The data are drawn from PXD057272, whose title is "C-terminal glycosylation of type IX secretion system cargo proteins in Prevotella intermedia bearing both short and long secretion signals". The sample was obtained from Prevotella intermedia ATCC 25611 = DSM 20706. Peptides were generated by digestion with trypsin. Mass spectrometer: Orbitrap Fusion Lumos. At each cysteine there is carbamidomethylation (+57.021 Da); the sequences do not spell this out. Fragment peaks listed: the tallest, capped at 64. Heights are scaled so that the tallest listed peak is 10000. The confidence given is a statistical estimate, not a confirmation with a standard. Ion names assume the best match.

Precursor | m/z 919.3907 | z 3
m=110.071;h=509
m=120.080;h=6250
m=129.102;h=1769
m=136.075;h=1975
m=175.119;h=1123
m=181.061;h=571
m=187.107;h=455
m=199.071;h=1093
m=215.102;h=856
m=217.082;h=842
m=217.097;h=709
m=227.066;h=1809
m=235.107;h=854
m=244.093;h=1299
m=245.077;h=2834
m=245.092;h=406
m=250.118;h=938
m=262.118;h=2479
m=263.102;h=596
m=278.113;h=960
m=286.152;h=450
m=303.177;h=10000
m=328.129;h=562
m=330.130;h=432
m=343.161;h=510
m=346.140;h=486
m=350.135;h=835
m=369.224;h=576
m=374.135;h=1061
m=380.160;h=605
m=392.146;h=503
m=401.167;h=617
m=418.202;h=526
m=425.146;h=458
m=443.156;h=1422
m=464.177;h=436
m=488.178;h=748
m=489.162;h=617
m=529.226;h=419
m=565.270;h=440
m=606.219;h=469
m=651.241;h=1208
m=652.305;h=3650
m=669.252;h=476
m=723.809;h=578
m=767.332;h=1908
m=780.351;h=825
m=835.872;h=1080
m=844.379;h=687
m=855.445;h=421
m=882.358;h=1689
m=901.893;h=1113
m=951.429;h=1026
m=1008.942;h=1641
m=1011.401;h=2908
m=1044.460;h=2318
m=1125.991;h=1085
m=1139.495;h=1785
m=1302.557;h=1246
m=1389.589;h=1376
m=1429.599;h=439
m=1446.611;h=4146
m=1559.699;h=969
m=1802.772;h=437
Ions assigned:
  120.08 F immonium
  136.08 Y immonium
  175.12 y1
  187.11 int. DV-CO
  215.10 int. DV
  217.08 a2
  227.07 b2-H2O
  235.11 int. YA
  244.09 int. DQ
  245.08 b2
  250.12 int. NY-CO
  262.12 int. FN
  263.10 int. DF
  278.11 int. NY
  286.15 y2-NH3
  303.18 y2
  330.13 int. DVD
  343.16 int. VDQ
  350.14 int. YAD
  374.14 b3-H2O
  392.15 b3
  401.17 int. ADVD
  418.20 y3
  464.18 int. NYAD
  488.18 b4-H2O
  489.16 b4-NH3
  565.27 y4
  651.24 b5-H2O
  652.31 y5
  669.25 b5
  723.81 y12(2+)
  767.33 y6
  780.35 y13(2+)
  835.87 y14-NH3(2+)
  844.38 y14(2+)
  882.36 y7
  901.89 y15(2+)
  951.43 y16(2+)
  1008.94 y17(2+)
  1011.40 y8
  1044.46 y18(2+)
  1125.99 y19(2+)
  1139.50 y9
  1302.56 y10
  1389.59 y11
  1446.61 y12
  1559.70 y13
  1802.77 y15
Sequence: EDFNYADVDQLGSYKEDDSFDQR (0.99)
Formula: C118H166N30O47; Calculated mass: 2755.1522 Da; Share of listed intensity explained: 87%; Bonds covered: 21 of 22; Observed mass: 2755.150 Da; Order not shown by the fragments: E1-D2